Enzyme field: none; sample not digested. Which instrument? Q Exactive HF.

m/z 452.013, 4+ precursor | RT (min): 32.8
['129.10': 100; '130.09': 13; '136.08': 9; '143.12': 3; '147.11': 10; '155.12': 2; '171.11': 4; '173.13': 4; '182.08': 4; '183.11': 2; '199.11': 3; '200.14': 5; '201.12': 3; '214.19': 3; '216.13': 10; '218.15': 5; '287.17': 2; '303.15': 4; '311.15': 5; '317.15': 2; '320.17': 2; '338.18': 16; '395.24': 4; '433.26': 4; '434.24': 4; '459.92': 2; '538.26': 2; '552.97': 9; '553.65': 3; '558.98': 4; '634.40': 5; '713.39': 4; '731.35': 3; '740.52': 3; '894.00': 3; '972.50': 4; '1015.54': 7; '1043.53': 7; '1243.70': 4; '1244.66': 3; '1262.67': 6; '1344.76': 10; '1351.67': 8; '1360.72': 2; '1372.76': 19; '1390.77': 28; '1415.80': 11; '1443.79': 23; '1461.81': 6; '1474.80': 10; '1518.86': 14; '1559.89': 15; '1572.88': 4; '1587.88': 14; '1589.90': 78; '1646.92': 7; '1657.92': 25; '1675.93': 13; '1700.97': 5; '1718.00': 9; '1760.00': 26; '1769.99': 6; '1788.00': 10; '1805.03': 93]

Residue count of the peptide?
Residue count: 16.

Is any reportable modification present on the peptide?
Negative.

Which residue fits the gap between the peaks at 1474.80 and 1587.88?
Taking the difference yields 113.08, in agreement with leucine or isoleucine (L/I), residue mass 113.08.

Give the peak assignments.
* 147.11 = y1+ +K
* 218.15 = y2+ +A
* 1243.70 = y11+
* 1390.77 = y12+ +F
* 1518.86 = y13+ +K
* 1589.90 = y14+ +A
* 1718.00 = y15+ +K
* 216.13 = b2+ +SK
* 287.17 = b3+ +A
* 459.92 = b12+++
* 1474.80 = b13+ +P
* 1587.88 = b14+ +L
* 553.65 = b15+++ +A
* 129.10 = y1-H2O+
* 130.09 = y1-NH3+
* 200.14 = y2-H2O+
* 201.12 = y2-NH3+
* 1572.88 = y14-NH3+
* 1700.97 = y15-NH3+
* 199.11 = b2-NH3+
* 1360.72 = b12-NH3+
* 1559.89 = a14+
* 1805.03 = precursor+

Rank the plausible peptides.
1. SKAKFAGRNFRNPLAK, probability 99%

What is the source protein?
Alpha-enolase (ENO1, P06733, Homo sapiens), residues 419 to 434.

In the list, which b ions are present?
b2, b3, b12, b13, b14 and b15.

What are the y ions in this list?
y1, y2, y11, y12, y13, y14 and y15.

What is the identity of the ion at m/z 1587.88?
m/z 1587.88 is assigned as b14+, that is, the first 14 residues (SKAKFAGRNFRNPL), charge 1+.